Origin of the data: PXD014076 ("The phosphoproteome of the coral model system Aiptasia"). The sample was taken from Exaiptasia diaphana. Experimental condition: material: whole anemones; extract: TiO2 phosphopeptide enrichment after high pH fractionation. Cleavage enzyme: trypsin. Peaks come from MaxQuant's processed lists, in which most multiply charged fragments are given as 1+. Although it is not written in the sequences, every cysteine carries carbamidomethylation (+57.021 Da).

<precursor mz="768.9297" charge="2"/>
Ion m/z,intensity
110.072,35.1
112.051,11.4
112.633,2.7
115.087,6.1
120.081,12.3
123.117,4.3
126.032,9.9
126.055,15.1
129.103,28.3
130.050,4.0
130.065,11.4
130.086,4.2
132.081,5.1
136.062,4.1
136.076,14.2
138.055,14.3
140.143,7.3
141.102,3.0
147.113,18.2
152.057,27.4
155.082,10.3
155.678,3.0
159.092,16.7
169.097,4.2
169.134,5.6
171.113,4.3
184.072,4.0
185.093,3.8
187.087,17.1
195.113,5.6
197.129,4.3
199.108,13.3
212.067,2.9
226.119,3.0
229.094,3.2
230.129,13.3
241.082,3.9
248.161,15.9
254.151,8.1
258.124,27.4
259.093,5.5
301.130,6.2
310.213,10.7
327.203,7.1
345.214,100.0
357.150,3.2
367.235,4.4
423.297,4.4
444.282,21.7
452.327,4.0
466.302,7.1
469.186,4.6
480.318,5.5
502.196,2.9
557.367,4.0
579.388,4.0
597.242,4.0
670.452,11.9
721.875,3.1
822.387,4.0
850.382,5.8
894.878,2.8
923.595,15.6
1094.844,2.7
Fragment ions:
  147.113 y1 +K
  248.161 y2 +T
  345.214 y3 +P
  444.282 y4 +V
  557.367 y5 +I
  670.452 y6 +I
  923.595 y9 +GPV
  258.124 b2 +AW
  129.103 y1-H2O
  130.086 y1-NH3
  327.203 y3-H2O
  469.186 b4-NH3
  597.242 b5-NH3
  850.382 b8-NH3
  230.129 a2
  155.082 int. GP
  169.134 int. PV-CO
  171.113 int. PT-CO
  197.129 int. PV
  199.108 int. PT
  229.094 int. NN
  254.151 int. GPV
  301.130 int. WN
  310.213 int. PVI
  357.150 int. NNQ
  367.235 int. GPVI
  423.297 int. PVII
  159.092 W immonium
Likeliest peptide: AWNNQGPVIIVPTK
Confidence in the match: confident
Modified residues: none
Chemical formula: C71H113N19O19
Explained intensity: 58%
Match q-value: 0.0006
Protein's organism: Exaiptasia diaphana